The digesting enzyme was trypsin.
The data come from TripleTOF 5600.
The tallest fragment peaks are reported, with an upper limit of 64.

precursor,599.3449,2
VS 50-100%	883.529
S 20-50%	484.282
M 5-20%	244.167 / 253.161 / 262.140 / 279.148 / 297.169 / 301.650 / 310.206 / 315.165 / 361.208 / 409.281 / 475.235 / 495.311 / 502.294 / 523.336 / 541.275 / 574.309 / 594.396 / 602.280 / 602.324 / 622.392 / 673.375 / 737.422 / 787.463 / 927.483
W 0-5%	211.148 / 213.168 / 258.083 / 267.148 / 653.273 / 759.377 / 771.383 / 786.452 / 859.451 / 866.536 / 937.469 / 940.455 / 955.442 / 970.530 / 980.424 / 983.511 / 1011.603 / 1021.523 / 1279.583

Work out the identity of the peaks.
262.140 = y2 | 279.148 = y5-NH3²⁺ | 315.165 = b3 | 361.208 = y3 | 409.281 = PLVV internal | 574.309 = y5 | 622.392 = PLVVNV internal | 673.375 = y6 | 883.529 = y8 | 1011.603 = y9

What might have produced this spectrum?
{"[+42.0106]-SGKPLVVNVDK": 0.98}